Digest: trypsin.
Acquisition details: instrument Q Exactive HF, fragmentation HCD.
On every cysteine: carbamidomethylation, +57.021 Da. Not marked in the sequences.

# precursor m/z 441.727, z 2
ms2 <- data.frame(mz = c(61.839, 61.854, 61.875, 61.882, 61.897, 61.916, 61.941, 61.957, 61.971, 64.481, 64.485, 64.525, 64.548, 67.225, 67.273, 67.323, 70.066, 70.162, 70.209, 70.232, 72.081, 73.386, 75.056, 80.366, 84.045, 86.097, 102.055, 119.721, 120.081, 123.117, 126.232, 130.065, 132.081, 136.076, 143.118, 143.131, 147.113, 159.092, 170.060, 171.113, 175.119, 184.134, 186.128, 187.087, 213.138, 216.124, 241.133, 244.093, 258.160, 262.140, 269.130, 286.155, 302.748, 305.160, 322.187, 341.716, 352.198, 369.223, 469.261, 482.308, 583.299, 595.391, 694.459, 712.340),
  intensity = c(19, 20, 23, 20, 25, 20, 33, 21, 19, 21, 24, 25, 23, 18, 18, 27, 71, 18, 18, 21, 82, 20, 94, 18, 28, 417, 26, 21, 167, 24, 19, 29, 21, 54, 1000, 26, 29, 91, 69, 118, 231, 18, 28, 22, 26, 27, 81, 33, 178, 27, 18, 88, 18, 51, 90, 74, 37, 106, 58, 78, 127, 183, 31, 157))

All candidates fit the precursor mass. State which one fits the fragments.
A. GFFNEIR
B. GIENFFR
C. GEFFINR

Option B: GIENFFR.

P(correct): 98%
Ion assignments: 175.119 y1 | 322.187 y2 | 583.299 y4 | 712.340 y5 | 171.113 b2 | 305.160 y2-NH3 | 143.118 a2 | 244.093 internal EN | 84.045 immonium E-H2O | 86.097 immonium L/I | 102.055 immonium E | 120.081 immonium F
Probably mixed in: WVLLPPR (2+), giving 286.155 b2 | 369.223 y3 | 482.308 y4 | 595.391 y5 | 694.459 y6